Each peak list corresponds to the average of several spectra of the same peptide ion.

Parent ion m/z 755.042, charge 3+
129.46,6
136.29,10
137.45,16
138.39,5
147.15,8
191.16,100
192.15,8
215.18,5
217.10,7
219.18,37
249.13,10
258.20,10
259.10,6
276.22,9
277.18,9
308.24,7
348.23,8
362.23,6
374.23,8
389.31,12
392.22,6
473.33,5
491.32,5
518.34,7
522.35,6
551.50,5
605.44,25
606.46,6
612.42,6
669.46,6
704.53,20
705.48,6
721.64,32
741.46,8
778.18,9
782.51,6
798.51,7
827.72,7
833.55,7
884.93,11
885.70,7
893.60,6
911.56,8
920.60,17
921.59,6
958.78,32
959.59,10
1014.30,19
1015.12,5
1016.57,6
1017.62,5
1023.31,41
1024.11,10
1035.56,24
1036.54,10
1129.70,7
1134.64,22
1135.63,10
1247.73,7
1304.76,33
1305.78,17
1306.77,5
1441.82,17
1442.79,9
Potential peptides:
- AFEFDVLHGIVDSEVSELEK | 99%
Monoisotopic mass: 2262.1056 Da | Intensity explained: 73% | Bonds covered: 18 of 19
Labelled peaks: 147.15 y1; 191.16 a2; 219.18 b2; 258.20 y2-H2O; 276.22 y2; 348.23 b3; 389.31 y3; 518.34 y4; 605.44 y5; 606.46 y5 isotope; 704.53 y6; 705.48 y6 isotope; 721.64 y13^2; 778.18 y14^2; 827.72 y15^2; 833.55 y7; 884.93 y16^2; 920.60 y8; 921.59 y8 isotope; 958.78 y17^2; 1014.30 y18-H2O^2; 1016.57 b9; 1023.31 y18^2; 1035.56 y9; 1036.54 y9 isotope; 1129.70 b10; 1134.64 y10; 1135.63 y10 isotope; 1247.73 y11; 1304.76 y12; 1305.78 y12 isotope; 1441.82 y13; 1442.79 y13 isotope

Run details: The analysed material came from Zea mays. Tandem mass spectra were obtained by HCD. Low-resolution MS/MS; allow 0.5 m/z on fragment masses.